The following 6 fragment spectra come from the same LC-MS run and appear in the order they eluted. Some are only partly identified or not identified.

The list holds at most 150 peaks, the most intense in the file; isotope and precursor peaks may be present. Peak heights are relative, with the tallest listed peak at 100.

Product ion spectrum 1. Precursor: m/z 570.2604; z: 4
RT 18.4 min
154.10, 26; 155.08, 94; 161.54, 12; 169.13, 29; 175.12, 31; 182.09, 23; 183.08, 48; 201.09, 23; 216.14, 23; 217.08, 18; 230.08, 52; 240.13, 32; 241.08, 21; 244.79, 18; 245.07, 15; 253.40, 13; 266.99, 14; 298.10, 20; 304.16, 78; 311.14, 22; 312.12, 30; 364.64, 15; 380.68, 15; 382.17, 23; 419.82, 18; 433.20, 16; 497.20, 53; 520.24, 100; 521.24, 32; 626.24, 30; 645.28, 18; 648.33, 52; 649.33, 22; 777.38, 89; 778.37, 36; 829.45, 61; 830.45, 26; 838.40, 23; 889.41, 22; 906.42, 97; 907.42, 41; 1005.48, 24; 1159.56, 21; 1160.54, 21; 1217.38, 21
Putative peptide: QAEADESKEEGPVEEKSEER via the M+2 peak
P(correct): 90%
Modified residues: none
Calculated monoisotopic mass: 2275.0088 Da
Intensity explained: 66%
Source protein: Clustered mitochondria protein homolog (CLU1, A0A175VY37)
Neutral mass: 2277.012 Da (M+2 peak)
Assignments: 520.24 = y4, 906.42 = y7, 155.08 = internal GP, 777.38 = y6, 304.16 = y2, 497.20 = b5-H2O, 648.33 = y5, 183.08 = b2-NH3, 907.42 = y7 isotope, 778.37 = y6 isotope, 521.24 = y4 isotope, 175.12 = y1, 312.12 = b3-NH3, 626.24 = b6-H2O, 1005.48 = y8, 201.09 = internal AE, 382.17 = b4-H2O, 182.09 = b2-H2O, 216.14 = internal SK, 311.14 = b3-H2O, 1159.56 = y10, 217.08 = internal ES, 433.20 = y3

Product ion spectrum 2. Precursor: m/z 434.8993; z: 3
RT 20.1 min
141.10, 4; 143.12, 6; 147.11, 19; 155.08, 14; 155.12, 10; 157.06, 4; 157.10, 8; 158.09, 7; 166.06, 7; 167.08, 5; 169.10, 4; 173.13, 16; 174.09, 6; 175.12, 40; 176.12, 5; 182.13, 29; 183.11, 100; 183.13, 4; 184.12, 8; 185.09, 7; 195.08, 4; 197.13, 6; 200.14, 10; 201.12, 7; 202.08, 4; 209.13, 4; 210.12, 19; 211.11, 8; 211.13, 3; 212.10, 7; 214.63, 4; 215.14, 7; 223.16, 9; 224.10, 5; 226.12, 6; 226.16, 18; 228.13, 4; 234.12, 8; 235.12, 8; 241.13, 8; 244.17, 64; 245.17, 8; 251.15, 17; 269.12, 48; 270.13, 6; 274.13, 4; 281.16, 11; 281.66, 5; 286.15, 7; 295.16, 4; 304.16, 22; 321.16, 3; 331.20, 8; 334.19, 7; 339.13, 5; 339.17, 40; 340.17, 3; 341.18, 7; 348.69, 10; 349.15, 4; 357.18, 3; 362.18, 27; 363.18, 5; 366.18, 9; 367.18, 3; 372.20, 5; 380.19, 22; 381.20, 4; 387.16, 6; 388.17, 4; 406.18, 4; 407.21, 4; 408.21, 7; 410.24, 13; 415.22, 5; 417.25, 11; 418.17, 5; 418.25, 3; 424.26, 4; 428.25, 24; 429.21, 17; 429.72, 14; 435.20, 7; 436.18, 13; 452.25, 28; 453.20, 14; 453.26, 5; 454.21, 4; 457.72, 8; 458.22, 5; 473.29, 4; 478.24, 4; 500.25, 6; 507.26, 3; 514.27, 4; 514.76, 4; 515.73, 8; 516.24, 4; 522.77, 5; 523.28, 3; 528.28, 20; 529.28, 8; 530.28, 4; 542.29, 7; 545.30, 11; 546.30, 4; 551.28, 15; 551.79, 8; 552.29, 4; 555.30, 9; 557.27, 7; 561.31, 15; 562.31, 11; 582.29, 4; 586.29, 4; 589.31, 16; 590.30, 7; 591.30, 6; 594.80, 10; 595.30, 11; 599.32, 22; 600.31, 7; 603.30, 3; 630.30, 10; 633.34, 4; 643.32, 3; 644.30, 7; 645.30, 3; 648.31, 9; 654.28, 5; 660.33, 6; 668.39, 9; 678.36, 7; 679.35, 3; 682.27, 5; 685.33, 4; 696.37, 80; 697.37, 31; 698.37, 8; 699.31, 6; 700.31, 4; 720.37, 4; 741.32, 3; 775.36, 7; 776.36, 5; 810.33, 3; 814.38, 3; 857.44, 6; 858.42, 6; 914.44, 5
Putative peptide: QVELHPGNPSPK
P(correct): 99%
Modified residues: none
Calculated monoisotopic mass: 1301.6728 Da
Intensity explained: 45%
Source protein: Glycerol 2-dehydrogenase (NADP(+)) (MMYC01_204901, A0A175W6C4)
Neutral mass: 1301.676 Da
Termini: one end was not made by the enzyme
Assignments: 696.37 = y7, 244.17 = y2, 269.12 = internal PGN, 339.17 = b3-H2O, 697.37 = y7 isotope, 452.25 = b4-H2O, 362.18 = internal ELH-H2O, 428.25 = y4, 304.16 = b5++, 599.32 = y6, 380.19 = internal ELH, 210.12 = b2-H2O, 147.11 = y1, 226.16 = y2-H2O, 429.21 = b8-H2O++, 589.31 = b5-H2O, 429.72 = b8-H2O++ isotope, 410.24 = y4-H2O, 200.14 = a2, 348.69 = y7++, 366.18 = internal PGNP, 211.11 = b2-NH3, 331.20 = y3, 245.17 = y2 isotope, 698.37 = y7 2nd isotope, 157.10 = y3-H2O++, 542.29 = y5, 408.21 = y8-H2O++, 678.36 = y7-H2O, 270.13 = internal PGN isotope, 858.42 = b8-NH3, 372.20 = b7-H2O++, 363.18 = internal ELH-H2O isotope, 295.16 = b5-H2O++, 228.13 = b2, 582.29 = y6-NH3, 214.63 = y4++, 381.20 = internal ELH isotope, 406.18 = internal HPGN, 340.17 = b3-H2O isotope, 679.35 = y7-H2O isotope, 367.18 = internal PGNP isotope, 357.18 = b3, 211.13 = b2-H2O isotope

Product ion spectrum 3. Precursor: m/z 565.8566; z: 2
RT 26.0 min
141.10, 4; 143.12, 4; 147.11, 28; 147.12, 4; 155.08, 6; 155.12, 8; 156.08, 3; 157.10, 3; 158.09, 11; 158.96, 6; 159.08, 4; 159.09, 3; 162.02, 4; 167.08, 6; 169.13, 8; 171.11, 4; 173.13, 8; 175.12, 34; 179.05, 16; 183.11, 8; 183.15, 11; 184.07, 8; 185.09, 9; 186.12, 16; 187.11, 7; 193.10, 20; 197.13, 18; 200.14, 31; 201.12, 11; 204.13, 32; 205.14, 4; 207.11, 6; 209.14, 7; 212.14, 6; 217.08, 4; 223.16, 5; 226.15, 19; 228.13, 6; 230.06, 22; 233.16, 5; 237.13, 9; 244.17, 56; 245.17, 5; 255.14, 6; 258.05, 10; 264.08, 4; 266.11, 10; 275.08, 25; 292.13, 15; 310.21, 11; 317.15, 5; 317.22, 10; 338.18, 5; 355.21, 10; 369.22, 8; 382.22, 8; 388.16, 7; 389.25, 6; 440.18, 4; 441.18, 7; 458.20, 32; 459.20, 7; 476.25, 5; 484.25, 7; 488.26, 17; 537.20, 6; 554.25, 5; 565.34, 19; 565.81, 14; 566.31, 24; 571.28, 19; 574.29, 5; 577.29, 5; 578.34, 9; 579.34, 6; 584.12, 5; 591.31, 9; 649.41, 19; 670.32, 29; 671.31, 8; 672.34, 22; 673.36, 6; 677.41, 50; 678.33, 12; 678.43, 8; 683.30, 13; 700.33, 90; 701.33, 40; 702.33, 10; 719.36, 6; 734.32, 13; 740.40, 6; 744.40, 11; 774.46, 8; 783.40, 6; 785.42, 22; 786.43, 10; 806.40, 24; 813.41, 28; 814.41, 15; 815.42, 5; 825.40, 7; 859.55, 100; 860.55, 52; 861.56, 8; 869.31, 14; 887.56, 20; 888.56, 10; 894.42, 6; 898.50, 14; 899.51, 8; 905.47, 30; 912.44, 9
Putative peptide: GAPRPVVPIPK
P(correct): 80%
Neutral mass: 1129.699 Da
Assignments: 244.17 = y2, 677.41 = b7, 147.11 = y1, 226.15 = y2-H2O, 649.41 = a7, 578.34 = b6, 382.22 = b4, 774.46 = b8, 579.34 = b6 isotope, 245.17 = y2 isotope

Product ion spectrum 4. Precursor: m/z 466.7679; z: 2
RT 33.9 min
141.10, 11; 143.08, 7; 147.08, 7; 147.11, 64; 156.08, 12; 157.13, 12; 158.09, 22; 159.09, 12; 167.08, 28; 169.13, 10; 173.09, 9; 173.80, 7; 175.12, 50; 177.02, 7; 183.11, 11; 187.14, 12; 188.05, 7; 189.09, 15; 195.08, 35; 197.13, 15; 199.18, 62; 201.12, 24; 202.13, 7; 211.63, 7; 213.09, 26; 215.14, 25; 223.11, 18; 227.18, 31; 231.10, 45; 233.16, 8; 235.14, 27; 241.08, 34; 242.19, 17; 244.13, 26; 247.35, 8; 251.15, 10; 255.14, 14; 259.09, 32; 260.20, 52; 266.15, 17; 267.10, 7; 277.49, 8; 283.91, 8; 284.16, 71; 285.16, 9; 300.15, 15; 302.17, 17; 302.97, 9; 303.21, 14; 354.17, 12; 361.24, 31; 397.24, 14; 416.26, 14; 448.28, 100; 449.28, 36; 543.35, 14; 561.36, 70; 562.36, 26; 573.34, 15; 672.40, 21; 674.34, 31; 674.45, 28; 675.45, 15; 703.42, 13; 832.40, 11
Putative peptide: EELLSTIK
P(correct): 99%
Modified residues: none
Calculated monoisotopic mass: 931.5226 Da
Intensity explained: 45%
Source protein: 2,3-bisphosphoglycerate-independent phosphoglycerate mutase (MMYC01_206046, A0A175VZ47)
Neutral mass: 931.521 Da
Termini: one end was not made by the enzyme
Assignments: 448.28 = y4, 284.16 = internal LST-H2O, 561.36 = y5, 147.11 = y1, 260.20 = y2, 231.10 = a2, 449.28 = y4 isotope, 241.08 = b2-H2O, 259.09 = b2, 361.24 = y3, 674.45 = y6, 302.17 = internal LST, 242.19 = y2-H2O, 675.45 = y6 isotope, 543.35 = y5-H2O, 354.17 = b3-H2O, 285.16 = internal LST-H2O isotope

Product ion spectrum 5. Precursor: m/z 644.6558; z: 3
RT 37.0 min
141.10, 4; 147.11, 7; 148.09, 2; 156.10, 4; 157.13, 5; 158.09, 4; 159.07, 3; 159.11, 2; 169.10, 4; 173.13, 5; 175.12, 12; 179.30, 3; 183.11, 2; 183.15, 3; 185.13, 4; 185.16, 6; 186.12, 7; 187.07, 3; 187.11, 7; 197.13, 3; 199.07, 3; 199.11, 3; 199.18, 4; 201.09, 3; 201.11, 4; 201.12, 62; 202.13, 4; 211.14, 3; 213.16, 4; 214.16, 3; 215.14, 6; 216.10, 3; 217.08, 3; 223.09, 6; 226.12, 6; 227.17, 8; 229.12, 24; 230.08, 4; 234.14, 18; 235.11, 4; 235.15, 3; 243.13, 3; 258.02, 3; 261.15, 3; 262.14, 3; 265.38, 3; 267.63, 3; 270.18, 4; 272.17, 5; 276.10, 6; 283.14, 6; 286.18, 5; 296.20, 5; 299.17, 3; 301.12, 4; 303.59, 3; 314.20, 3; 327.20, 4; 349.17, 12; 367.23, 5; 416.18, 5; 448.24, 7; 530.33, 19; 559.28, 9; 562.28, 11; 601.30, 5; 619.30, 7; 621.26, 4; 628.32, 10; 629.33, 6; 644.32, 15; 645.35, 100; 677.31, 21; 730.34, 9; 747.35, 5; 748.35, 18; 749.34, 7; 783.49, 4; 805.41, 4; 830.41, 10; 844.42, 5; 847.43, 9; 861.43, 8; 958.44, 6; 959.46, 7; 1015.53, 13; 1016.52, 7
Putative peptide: DIVDGKDSQILAN[+0.9840]NVDSK
P(correct): 95%
Next best: DIVDGKDSQILANN[+0.9840]VDSK, probability 5%
Localization is not certain.
Modified residues: deamidation on N13
Calculated monoisotopic mass: 1930.9484 Da
Intensity explained: 35%
Source protein: 40S ribosomal protein S18 (MMYC01_207477, A0A175VYB3)
Neutral mass: 1930.946 Da
Assignments, assuming the first: 201.12 = a2, 229.12 = b2, 677.31 = y6, 234.14 = y2, 748.35 = y7, 349.17 = y3, 562.28 = y5, 628.32 = b6, 730.34 = y7-H2O, 861.43 = y8, 147.11 = y1, 448.24 = y4, 629.33 = b6 isotope, 958.44 = b9, 416.18 = internal DGKD, 301.12 = internal AN[+0.9840]N, 202.13 = a2 isotope, 235.15 = y2 isotope

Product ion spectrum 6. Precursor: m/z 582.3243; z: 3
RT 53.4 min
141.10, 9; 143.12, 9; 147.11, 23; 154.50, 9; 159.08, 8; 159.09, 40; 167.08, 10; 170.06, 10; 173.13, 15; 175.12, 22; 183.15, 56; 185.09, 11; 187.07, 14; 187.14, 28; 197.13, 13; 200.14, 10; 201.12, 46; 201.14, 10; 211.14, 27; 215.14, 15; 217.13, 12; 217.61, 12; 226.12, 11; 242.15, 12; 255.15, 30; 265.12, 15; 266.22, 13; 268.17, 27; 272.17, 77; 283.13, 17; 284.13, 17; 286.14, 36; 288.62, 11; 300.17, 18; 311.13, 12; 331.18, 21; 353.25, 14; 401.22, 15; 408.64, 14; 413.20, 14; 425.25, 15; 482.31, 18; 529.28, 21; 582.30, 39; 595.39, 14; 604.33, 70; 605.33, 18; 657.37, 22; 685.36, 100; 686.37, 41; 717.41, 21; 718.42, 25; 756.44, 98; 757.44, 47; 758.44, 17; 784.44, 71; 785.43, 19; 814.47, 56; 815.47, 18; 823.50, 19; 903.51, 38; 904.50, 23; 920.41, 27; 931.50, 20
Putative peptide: GSRVEVGVFPIGIDATK
P(correct): 90%
Modified residues: none
Calculated monoisotopic mass: 1743.9519 Da
Intensity explained: 45%
Source protein: Trehalose-phosphatase (MMYC01_201933, A0A175WCT4)
Neutral mass: 1743.951 Da
Termini: one end was not made by the enzyme
Assignments: 685.36 = b7, 756.44 = a8, 784.44 = b8, 604.33 = y6, 814.47 = y8, 757.44 = a8 isotope, 686.37 = b7 isotope, 903.51 = a9, 286.14 = internal EVG, 268.17 = internal PIG, 147.11 = y1, 717.41 = y7, 529.28 = b5, 931.50 = b9, 815.47 = y8 isotope, 605.33 = y6 isotope, 758.44 = a8 2nd isotope, 401.22 = internal GVFP

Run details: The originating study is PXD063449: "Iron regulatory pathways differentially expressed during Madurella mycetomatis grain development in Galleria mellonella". This one is from Madurella mycetomatis. Experimental condition: strain: MM55; material: mycelia; treatment: iron limitation; time: 7 days; medium: iron-deplete yeast nitrogen base with glucose and glutamine, pH 6.5; extract: SDS lysate, FASP tryptic digest. For digestion, trypsin was used. Acquired on Q Exactive with HCD.